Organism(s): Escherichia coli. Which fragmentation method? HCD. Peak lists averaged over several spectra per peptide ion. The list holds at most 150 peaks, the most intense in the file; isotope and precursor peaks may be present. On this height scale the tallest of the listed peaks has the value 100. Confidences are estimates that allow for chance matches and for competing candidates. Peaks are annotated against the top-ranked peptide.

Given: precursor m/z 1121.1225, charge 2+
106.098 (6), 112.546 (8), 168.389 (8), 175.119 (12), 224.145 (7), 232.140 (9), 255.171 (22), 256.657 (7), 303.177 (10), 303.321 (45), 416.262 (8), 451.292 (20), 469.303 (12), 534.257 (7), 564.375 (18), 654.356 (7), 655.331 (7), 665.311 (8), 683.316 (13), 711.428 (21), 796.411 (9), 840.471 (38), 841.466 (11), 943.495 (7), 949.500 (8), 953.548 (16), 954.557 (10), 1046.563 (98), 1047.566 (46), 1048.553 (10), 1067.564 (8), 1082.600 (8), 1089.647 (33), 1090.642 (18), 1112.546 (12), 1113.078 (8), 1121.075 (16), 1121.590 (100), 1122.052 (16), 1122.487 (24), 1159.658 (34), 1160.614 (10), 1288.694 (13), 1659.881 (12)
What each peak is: y1 +R = 175.119, y2 +G = 232.140, y3 +A = 303.177, y4 +L = 416.262, y8 = 949.500, y9 +P = 1046.563, y10 +L = 1159.658, y11 +E = 1288.694, b2 +[+42.0106]-VL = 255.171, b4 +LT = 469.303, b6 +LE = 711.428, b7 +E = 840.471, b8 +L = 953.548, b9 +E = 1082.600, b4-18 = 451.292, b5-18 = 564.375, internal-YEQI = 534.257, b7 isotope = 841.466, b8 isotope = 954.557, y9 isotope = 1047.566, y9 2nd isotope = 1048.553
Peptide: [+42.0106]-VLLTLEELELPYEQILAGR - 99%
PTMs: acetylation on the N-terminus
Monoisotopic mass: 2240.2304 Da
Explained intensity: 53%
Bond coverage: 12 of 18
Stretches of unproven order: V1-L2, L3-T4, L5-E6, Y12-I15